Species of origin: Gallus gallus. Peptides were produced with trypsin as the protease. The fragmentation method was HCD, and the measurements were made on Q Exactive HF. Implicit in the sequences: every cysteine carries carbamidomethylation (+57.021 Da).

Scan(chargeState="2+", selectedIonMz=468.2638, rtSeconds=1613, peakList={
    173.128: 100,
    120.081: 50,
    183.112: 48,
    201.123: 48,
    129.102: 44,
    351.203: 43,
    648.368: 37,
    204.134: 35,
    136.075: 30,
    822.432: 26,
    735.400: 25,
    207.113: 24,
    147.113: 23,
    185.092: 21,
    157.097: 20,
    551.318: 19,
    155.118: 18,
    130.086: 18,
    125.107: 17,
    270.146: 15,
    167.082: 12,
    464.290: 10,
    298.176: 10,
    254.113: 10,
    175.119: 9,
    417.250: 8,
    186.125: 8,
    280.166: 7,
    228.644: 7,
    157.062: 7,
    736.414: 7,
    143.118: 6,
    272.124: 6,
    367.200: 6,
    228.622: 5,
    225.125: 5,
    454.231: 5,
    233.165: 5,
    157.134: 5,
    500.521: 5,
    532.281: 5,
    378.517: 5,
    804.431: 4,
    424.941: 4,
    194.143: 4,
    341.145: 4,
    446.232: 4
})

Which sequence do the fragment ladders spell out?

In neutral form, the 2+ precursor at m/z 468.2638 has a mass of 934.513 Da.

From a start of water plus a proton (19.018), the y ions read from the C-terminal end:
y1 147.113: +128.095 = K
y2 204.134: +57.021 = G
y3 351.203: +147.069 = F
y4 464.290: +113.087 = L/I
y5 551.318: +87.028 = S
y6 648.368: +97.050 = P
y7 735.400: +87.032 = S
y8 822.432: +87.032 = S
The whole peptide (MH+) lies 113.09 above the last y ion, matching L/I

Matched peptide: LSSPSLFGK. Calculated mass: 934.512 Da. The mass differences alone cannot distinguish L from I.

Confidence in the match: confident, 99%
Assigned peaks:
- Imm-F, 120.08
- y1-18, 129.10
- y1-17, 130.09
- y1, 147.11
- int(SP-28), 157.10
- int(SP-18), 167.08
- a2, 173.13
- b2-18, 183.11
- int(SP), 185.09
- y2-18, 186.13
- b2, 201.12
- y2, 204.13
- int(SSP-18), 254.11
- b3-18, 270.15
- int(SSP), 272.12
- int(PSL-18), 280.17
- int(PSL), 298.18
- y3, 351.20
- b4-18, 367.20
- b5-18, 454.23
- y4, 464.29
- y5, 551.32
- y6, 648.37
- y7, 735.40
- y8-18, 804.43
- y8, 822.43